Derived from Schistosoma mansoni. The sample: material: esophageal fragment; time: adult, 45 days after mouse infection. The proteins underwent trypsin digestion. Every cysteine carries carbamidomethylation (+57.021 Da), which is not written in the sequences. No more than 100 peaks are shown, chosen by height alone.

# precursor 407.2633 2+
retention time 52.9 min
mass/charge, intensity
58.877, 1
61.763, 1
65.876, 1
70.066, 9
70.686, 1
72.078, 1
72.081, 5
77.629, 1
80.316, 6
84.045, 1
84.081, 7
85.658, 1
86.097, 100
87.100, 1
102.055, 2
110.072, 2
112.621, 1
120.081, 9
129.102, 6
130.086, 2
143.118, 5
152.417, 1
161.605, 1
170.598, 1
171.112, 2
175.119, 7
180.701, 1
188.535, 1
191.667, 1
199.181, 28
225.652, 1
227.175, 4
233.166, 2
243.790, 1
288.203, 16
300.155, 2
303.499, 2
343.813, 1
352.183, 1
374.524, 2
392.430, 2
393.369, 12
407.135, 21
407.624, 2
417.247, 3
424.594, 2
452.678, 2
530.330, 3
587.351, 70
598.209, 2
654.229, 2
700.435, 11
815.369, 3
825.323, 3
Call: LLGLEIR [99%]
Mods: none
Calculated monoisotopic mass: 812.5120 Da
Precursor error: +0.1 ppm
Share of listed intensity explained: 67%
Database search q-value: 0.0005
Protein match: Mitochondrial proton/calcium exchanger protein (A0A5K4F3M2)
Protein positions: 146-152
Protein's organism: Schistosoma mansoni
Neutral mass: 812.512 Da
Order taken from the database: none
Matched peaks:
y1	175.119
y2	288.203
y3	417.247
y4	530.330
y5	587.351
y6	700.435
b2	227.175
a2	199.181
internal-LG-28	143.118
internal-LG	171.112
internal-GLE	300.155
imm. E-18	84.045
imm. L/I	86.097
imm. E	102.055
imm. L/I 13C	87.100